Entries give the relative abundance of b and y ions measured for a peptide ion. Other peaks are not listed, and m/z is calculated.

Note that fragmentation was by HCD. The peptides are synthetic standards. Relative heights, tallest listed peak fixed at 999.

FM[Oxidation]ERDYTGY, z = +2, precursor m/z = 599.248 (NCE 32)
182.0812 999 y1
239.1026 767 y2
295.1111 72 b2
340.1503 90 y3
348.1445 84 b5++
424.1537 15 b3
429.6762 30 b6++
480.2000 36 b7++
508.7108 37 b8++
580.2548 31 b4
695.2817 267 b5
774.3417 82 y6
858.3451 362 b6
903.3843 442 y7
959.3928 340 b7
1016.4142 376 b8
1050.4197 119 y8

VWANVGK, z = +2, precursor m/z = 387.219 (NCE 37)
147.1128 228 y1
204.1343 999 y2
286.1550 80 b2
303.2027 594 y3
357.1921 7 b3
417.2456 249 y4
488.2827 592 y5
674.3621 124 y6

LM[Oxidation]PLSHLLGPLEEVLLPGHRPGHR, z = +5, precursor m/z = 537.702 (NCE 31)
175.1190 81 y1
261.1267 198 b2
305.1670 124 y8+++
404.7229 20 b7++
408.7204 37 y7++
457.2468 999 y8++
466.2521 45 y4
489.7757 100 b9++
513.7888 224 y9++
538.3021 437 b10++
570.3309 463 y10++
594.8441 84 b11++
619.8651 167 y11++
659.3654 54 b12++
684.3864 142 y12++
695.3545 21 b6
723.8867 119 b13++
748.9077 72 y13++
773.4209 48 b14++
921.5226 44 b8
978.5441 40 b9
1188.6809 30 b11

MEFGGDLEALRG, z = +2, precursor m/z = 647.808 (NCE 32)
261.0904 453 b2
416.2616 198 y4
444.2327 49 y9++
545.3042 134 y5
658.3882 269 y6
830.4366 242 y8
887.4581 761 y9
1034.5265 999 y10
1163.5691 155 y11

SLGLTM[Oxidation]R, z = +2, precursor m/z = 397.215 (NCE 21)
175.1190 7 y1
201.1234 295 b2
258.1448 73 b3
268.6467 3 y4++
297.1574 15 y5++
322.1544 12 y2
353.6995 55 y6++
371.2289 14 b4
423.2020 123 y3
472.2766 7 b5
536.2861 47 y4
593.3076 999 y5
619.3120 1 b6
706.3916 5 y6

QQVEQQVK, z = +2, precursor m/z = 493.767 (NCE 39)
147.1128 999 y1
257.1244 487 b2
502.2984 210 y4
631.3409 545 y5
730.4094 568 y6

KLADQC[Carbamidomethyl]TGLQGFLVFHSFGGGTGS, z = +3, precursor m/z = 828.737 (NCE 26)
106.0499 286 y1
163.0713 848 y2
242.1863 87 b2
264.1190 298 y3
313.2234 103 b3
321.1405 194 y4
378.1619 183 y5
428.2504 278 b4
435.1834 416 y6
437.7080 128 b8++
494.2500 195 b9++
556.3090 113 b5
558.2793 292 b10++
583.2855 64 y12++
586.7900 741 b11++
660.3243 683 b12++
669.2839 98 y8
716.3396 202 b6
716.8663 412 b13++
766.4005 164 b14++
806.3428 296 y9
817.3873 568 b7
874.4088 543 b8
908.4642 290 b16++
951.9802 275 b17++
953.4112 729 y10
987.4928 716 b9
1025.5144 709 b18++
1052.4796 804 y11
1054.0251 561 b19++
1082.5359 669 b20++
1111.0466 999 b21++
1115.5514 385 b10
1161.5704 822 b22++
1165.5636 371 y12
1172.5729 478 b11
1190.0812 178 b23++
1319.6412 315 b12
1369.6536 314 y14
1432.7253 183 b13

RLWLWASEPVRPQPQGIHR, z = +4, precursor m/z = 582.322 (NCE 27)
175.1190 35 y1
270.1924 14 b2
354.2010 25 y6++
378.2212 84 b5++
413.7398 44 b6++
428.9143 172 y11+++
456.2718 34 b3
457.2558 25 b7++
482.2834 55 y4
569.3558 298 b4
594.3414 26 y10++
642.8678 999 y11++
672.3707 17 b17+++
686.3658 47 y17+++
707.3891 158 y12++
707.3947 158 y6
750.9052 535 y13++
755.4351 169 b5
786.4237 319 y14++
810.4439 59 b13++
826.4722 146 b6
879.4633 42 y15++
913.5043 56 b7
1042.5469 54 b8